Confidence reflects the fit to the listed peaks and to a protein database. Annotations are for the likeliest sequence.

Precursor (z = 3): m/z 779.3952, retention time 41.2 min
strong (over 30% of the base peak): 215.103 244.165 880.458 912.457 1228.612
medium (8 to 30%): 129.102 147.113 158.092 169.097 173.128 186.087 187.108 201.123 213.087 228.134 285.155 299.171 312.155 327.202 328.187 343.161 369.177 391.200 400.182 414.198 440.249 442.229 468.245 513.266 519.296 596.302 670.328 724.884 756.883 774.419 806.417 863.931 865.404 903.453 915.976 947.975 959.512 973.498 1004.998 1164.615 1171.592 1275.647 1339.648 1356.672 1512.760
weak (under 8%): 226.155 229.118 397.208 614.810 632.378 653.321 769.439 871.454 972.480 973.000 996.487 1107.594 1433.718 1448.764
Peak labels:
y1 +K: 147.113
y2 +P: 244.165
y3 +M[Oxidation]: 391.200
y4 +K: 519.296
y5 +L: 632.378
y6 +H: 769.439
y7 +W[Trp->Kynurenin]: 959.512
y9 +PD: 1171.592
y10 +G: 1228.612
y10++: 614.810
y11 +Q: 1356.672
y13 +GV: 1512.760
y13++: 756.883
y14++ +V: 806.417
y15++ +D: 863.931
y16++ +P: 912.457
y17++ +A: 947.975
y18++ +N: 1004.998
b2 +VD: 215.103
b3 +I: 328.187
b4 +N: 442.229
b5 +A: 513.266
b18++: 973.498
y1-H2O: 129.102
y2-H2O: 226.155
y3-CH4SO: 327.202
y9-CH4SO: 1107.594
y10-CH4SO: 1164.615
y11-NH3: 1339.648
y11-NH3++: 670.328
y13-CH4SO: 1448.764
y13-CH4SO++: 724.884
y14-CH4SO++: 774.419
y16-CH4SO++: 880.458
y16-H2O++: 903.453
y17-CH4SO++: 915.976
y18-CH4SO++: 973.000
y18-NH3++: 996.487
a2: 187.108
internal NA-CO: 158.092
internal AP: 169.097
internal NA: 186.087
internal DI-CO: 201.123
internal PD: 213.087
internal IN: 228.134
internal DI: 229.118
internal GVQ: 285.155
internal INA: 299.171
internal PDV: 312.155
internal DIN: 343.161
internal PDVG: 369.177
internal DINA: 414.198
internal PDVGV: 468.245
internal PDVGVQ: 596.302
Match: VDINAPDVGVQGPDW[Trp->Kynurenin]HLKM[Oxidation]PK [0.90]
Calculated monoisotopic mass: 2335.1631 Da | Mass error: +0.3 ppm | Matched intensity: 89% | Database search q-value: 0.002 | Source protein: Neuroblast differentiation-associated protein AHNAK (AHNAK, Q09666) | Position in protein: 2620-2640 | Protein's organism: Homo sapiens | Observed mass: 2335.164 Da

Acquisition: Species sampled: Homo sapiens. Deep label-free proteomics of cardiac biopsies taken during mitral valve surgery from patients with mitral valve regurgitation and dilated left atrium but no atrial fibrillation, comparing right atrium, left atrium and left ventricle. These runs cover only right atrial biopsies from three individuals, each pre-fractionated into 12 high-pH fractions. Conditions of this sample: material: right atrium biopsy; clinical group: mitral valve regurgitation; fraction: 11. The protease used was trypsin. The fragmentation method was HCD, and the measurements were made on Q Exactive.